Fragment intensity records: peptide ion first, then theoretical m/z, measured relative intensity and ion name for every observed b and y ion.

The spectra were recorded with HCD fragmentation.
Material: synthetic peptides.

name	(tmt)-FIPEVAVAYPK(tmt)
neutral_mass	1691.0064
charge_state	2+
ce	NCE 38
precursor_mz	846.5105
376.276/110 y(1)
377.239/979 b(1)
473.328/999 y(2)
490.323/679 b(2)
636.392/200 y(3)
707.429/170 y(4)
716.418/110 b(4)
806.497/60 y(5)
815.486/80 b(5)
877.534/70 y(6)
886.524/110 b(6)
976.603/30 y(7)
985.592/70 b(7)
1056.629/70 b(8)
1202.698/110 y(9)
1219.692/30 b(9)
$$$$

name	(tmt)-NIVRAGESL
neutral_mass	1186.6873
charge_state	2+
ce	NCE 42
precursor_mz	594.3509
132.102/280 y(1)
219.134/460 y(2)
344.213/639 b(1)
356.737/260 b(4)^2
392.256/30 b(5)^2
420.766/60 b(6)^2
457.297/999 b(2)
476.235/10 y(5)
485.288/350 b(7)^2
528.804/190 b(8)^2
556.366/519 b(3)
632.336/80 y(6)
731.405/200 y(7)
844.489/140 y(8)
969.568/10 b(7)
$$$$

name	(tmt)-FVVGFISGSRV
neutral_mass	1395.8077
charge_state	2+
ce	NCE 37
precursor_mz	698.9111
274.187/50 y(2)
361.219/20 y(3)
377.239/999 b(1)
418.241/80 y(4)
476.307/739 b(2)
505.273/110 y(5)
575.375/340 b(3)
618.357/80 y(6)
632.397/450 b(4)
640.372/260 b(10)^2
765.425/50 y(7)
779.465/639 b(5)
822.447/549 y(8)
892.549/270 b(6)
921.515/529 y(9)
979.581/100 b(7)
1020.584/360 y(10)
1036.603/50 b(8)
1123.635/50 b(9)
$$$$